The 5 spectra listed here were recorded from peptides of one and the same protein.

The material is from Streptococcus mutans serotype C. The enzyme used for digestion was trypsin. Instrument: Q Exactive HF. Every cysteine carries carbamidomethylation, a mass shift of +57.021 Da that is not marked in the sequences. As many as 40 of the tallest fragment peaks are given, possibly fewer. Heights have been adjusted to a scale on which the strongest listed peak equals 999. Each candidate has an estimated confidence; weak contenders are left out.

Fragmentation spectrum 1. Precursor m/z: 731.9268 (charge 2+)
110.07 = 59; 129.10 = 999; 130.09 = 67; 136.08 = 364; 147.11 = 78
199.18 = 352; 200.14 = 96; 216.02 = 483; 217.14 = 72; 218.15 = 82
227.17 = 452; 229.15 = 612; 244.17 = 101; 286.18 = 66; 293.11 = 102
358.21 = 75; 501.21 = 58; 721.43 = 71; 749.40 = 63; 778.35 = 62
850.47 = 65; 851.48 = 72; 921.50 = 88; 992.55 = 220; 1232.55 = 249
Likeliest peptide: LLMLAAEHILNPK (0.99)
Identified fragments: 147.11 = y1; 244.17 = y2; 721.43 = y6; 850.47 = y7; 921.50 = y8; 227.17 = b2; 358.21 = b3; 992.55 = b9; 129.10 = y1-H2O; 130.09 = y1-NH3; 199.18 = a2; 110.07 = imm H

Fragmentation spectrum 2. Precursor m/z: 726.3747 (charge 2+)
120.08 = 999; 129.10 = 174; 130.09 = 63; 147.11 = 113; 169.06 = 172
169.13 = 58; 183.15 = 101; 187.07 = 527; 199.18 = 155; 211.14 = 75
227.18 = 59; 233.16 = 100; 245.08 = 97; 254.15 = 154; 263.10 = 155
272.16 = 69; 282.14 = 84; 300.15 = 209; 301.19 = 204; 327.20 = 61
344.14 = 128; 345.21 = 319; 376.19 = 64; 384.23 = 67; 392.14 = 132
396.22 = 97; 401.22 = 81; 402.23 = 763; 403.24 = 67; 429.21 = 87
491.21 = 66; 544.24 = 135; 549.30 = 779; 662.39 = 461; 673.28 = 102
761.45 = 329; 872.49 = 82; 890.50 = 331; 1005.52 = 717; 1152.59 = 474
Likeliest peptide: EGLFDEVIFGPTK (0.99)
Identified fragments: 147.11 = y1; 345.21 = y3; 402.23 = y4; 549.30 = y5; 662.39 = y6; 761.45 = y7; 890.50 = y8; 1005.52 = y9; 1152.59 = y10; 187.07 = b2; 300.15 = b3; 129.10 = y1-H2O; 130.09 = y1-NH3; 327.20 = y3-H2O; 384.23 = y4-H2O; 872.49 = y8-H2O; 169.06 = b2-H2O; 282.14 = b3-H2O; 429.21 = b4-H2O; 544.24 = b5-H2O; 673.28 = b6-H2O; 272.16 = a3; 245.08 = internal DE; 263.10 = internal FD; 344.14 = internal DEV; 376.19 = internal LFD; 392.14 = internal FDE; 491.21 = internal FDEV; 120.08 = imm F

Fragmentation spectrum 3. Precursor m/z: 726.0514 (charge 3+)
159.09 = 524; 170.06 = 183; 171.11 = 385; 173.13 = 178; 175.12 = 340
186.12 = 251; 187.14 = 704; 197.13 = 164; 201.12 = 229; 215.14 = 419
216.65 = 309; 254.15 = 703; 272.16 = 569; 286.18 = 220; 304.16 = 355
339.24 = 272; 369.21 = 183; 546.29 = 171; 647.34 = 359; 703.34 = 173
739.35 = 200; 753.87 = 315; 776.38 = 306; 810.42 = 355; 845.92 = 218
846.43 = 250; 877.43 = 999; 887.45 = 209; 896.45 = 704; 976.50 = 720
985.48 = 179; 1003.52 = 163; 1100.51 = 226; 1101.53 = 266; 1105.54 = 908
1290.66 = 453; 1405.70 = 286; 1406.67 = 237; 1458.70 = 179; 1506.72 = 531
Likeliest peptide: GLTITAITDGKEVTETLEER (0.99)
Identified fragments: 175.12 = y1; 304.16 = y2; 546.29 = y4; 647.34 = y5; 776.38 = y6; 877.43 = y7; 976.50 = y8; 1105.54 = y9; 1290.66 = y11; 703.34 = y12²⁺; 1506.72 = y13; 753.87 = y13²⁺; 810.42 = y14²⁺; 845.92 = y15²⁺; 896.45 = y16²⁺; 1003.52 = y18²⁺; 171.11 = b2; 272.16 = b3; 887.45 = y16-H2O²⁺; 254.15 = b3-H2O; 173.13 = internal VT-CO; 186.12 = internal GK; 187.14 = internal LT-CO; 197.13 = internal LT-H2O; 201.12 = internal VT; 215.14 = internal LT; 286.18 = internal ITA

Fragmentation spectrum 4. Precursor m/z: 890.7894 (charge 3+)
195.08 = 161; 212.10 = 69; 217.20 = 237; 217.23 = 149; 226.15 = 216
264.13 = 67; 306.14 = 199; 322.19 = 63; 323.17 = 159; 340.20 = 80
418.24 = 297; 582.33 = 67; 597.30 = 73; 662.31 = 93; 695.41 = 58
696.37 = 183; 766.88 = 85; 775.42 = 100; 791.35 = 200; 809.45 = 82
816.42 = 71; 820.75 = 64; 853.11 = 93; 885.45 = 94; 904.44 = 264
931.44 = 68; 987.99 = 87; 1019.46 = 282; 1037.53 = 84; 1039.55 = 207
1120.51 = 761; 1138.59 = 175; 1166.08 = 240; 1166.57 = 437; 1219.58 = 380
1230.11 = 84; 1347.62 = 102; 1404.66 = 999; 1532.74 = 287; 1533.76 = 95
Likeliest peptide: NPKGEAVITEVKGQVTDIEEDAATR (0.99)
Identified fragments: 418.24 = y4; 662.31 = y6; 791.35 = y7; 904.44 = y8; 1019.46 = y9; 1120.51 = y10; 1219.58 = y11; 1347.62 = y12; 1404.66 = y13; 1532.74 = y14; 766.88 = y14²⁺; 816.42 = y15²⁺; 987.99 = y18²⁺; 1037.53 = y19²⁺; 1166.08 = y22²⁺; 1230.11 = y23²⁺; 212.10 = b2; 340.20 = b3; 597.30 = b6; 696.37 = b7; 809.45 = b8; 1039.55 = b10; 1138.59 = b11; 195.08 = b2-NH3; 322.19 = b3-H2O; 323.17 = b3-NH3; 226.15 = internal PK; 582.33 = internal PKGEAV

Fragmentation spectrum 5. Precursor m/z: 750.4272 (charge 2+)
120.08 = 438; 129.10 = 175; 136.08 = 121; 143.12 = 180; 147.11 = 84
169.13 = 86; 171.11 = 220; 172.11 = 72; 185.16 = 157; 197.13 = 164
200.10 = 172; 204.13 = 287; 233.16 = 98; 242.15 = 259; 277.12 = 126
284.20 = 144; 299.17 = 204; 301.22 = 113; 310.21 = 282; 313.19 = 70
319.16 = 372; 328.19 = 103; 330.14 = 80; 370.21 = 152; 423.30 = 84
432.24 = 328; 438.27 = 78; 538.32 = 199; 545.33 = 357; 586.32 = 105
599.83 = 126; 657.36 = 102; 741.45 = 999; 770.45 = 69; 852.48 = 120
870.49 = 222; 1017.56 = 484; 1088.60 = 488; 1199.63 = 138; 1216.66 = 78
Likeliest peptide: LGIQAFEPVLIDGK (0.99)
Identified fragments: 147.11 = y1; 204.13 = y2; 319.16 = y3; 432.24 = y4; 545.33 = y5; 741.45 = y7; 870.49 = y8; 1017.56 = y9; 1088.60 = y10; 1216.66 = y11; 171.11 = b2; 284.20 = b3; 129.10 = y1-H2O; 852.48 = y8-H2O; 1199.63 = y11-NH3; 599.83 = y11-H2O²⁺; 143.12 = a2; 169.13 = internal PV-CO; 172.11 = internal QA-CO; 197.13 = internal PV; 200.10 = internal QA; 242.15 = internal IQ; 277.12 = internal FE; 299.17 = internal GIQ; 310.21 = internal PVL; 313.19 = internal IQA; 370.21 = internal GIQA; 423.30 = internal PVLI; 538.32 = internal PVLID; 120.08 = imm F

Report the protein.
DNA-directed RNA polymerase subunit beta' (rpoC, Q8DS47).

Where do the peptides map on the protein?
EGLFDEVIFGPTK (44-56), LGIQAFEPVLIDGK (422-435), LLMLAAEHILNPK (472-484), GLTITAITDGKEVTETLEER (824-843), NPKGEAVITEVKGQVTDIEEDAATR (966-990).

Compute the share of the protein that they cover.
7% coverage, from 85 of 1209 residues.